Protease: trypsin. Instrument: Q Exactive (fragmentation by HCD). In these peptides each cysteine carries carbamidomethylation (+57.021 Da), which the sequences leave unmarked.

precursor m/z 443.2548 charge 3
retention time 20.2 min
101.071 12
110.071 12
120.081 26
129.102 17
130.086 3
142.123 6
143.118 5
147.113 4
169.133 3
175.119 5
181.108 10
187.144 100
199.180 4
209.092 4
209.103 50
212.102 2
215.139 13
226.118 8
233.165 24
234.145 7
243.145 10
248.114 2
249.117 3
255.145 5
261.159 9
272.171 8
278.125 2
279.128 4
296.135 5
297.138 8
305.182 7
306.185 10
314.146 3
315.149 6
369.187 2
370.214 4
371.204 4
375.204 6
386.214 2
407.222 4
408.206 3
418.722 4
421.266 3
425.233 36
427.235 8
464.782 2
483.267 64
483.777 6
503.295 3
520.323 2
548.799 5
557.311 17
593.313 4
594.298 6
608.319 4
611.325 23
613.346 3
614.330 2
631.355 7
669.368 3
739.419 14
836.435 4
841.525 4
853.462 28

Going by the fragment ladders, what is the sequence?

The precursor at m/z 443.2548 with charge 3+ has a neutral mass of 1326.743 Da.

From the C-terminus, the y series, with water plus one proton (19.018) as its origin:
y1 175.119: +156.101 = R
y2 272.171: +97.052 = P
y3 386.214: +114.043 = N
y4 483.267: +97.053 = P
y5 611.325: +128.058 = Q
y6 739.419: +128.094 = K
y7 853.462: +114.043 = N
Taking the last y ion from MH+ leaves 474.29 = a gap, left open

Reading, N- to C-terminus: {474.29}NKQPNPR (unresolved stretches are given as masses).

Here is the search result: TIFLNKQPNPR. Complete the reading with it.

Gap 474.29 -> TIFL (474.284)
The whole peptide comes to 1326.741 Da, against 1326.743 measured.

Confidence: 99%
Fragment assignments: immonium Q 101.071; immonium F 120.081; y1 175.119; a2 187.144; internal PN 212.102; b2 215.139; internal QP 226.118; internal IF-CO 233.165; internal NK 243.145; y2-NH3 255.145; internal IF 261.159; y2 272.171; y3-NH3 369.187; y6 2+ 370.214; internal NKQ 371.204; internal FLN 375.204; y3 386.214; y7-NH3 2+ 418.722; y7 2+ 427.235; y4 483.267; y8 2+ 483.777; internal FLNK 503.295; y9-NH3 2+ 548.799; y9 2+ 557.311; y5-NH3 594.298; y5 611.325; y6 739.419; y7-NH3 836.435; y7 853.462